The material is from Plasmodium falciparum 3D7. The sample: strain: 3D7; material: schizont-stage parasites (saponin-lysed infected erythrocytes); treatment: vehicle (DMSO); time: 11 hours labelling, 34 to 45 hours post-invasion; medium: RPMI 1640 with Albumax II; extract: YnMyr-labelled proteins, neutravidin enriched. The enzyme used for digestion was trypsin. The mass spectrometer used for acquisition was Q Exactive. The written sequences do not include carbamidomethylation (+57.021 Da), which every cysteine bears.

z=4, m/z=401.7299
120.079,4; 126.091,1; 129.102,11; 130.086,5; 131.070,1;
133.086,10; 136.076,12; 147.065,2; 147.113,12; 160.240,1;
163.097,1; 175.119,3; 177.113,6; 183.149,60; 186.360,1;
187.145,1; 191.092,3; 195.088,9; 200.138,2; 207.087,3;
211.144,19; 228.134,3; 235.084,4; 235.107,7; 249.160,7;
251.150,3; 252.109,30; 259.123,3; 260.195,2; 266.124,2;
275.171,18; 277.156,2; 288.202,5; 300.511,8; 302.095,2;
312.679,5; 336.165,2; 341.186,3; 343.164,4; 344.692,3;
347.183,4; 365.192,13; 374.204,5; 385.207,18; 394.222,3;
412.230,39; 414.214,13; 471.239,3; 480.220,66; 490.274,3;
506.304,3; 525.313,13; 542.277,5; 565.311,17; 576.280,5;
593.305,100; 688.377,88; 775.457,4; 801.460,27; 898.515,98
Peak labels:
  129.102 y1-H2O
  130.086 y1-NH3
  136.076 immonium Y
  147.113 y1
  183.149 internal-LP-CO
  195.088 internal-HG
  200.138 y2-H2O
  211.144 internal-LP
  228.134 internal-NI
  235.084 b2-NH3
  249.160 internal-IY-CO
  251.150 internal-IH
  252.109 b2
  266.124 internal-HGA
  275.171 y3
  277.156 internal-IY
  343.164 internal-NID
  344.692 y6++
  347.183 b3-H2O
  365.192 b3
  394.222 y4-H2O
  412.230 y4
  414.214 internal-YIH
  480.220 b4
  506.304 y9++
  525.313 y5
  565.311 a5
  576.280 b5-NH3
  593.305 b5
  688.377 y6
  801.460 y7
  898.515 y8
ID: HNIDLLPIYIHGAK
Match confidence: very high
PTMs: none
Monoisotopic mass: 1602.8882 Da
Explained intensity: 86%
Bond coverage: 11 of 13
From protein: Dynamin N-terminal domain-containing protein (PF3D7_0821000, Q8IB44)
Residues: 301-314
Measured neutral mass: 1602.890 Da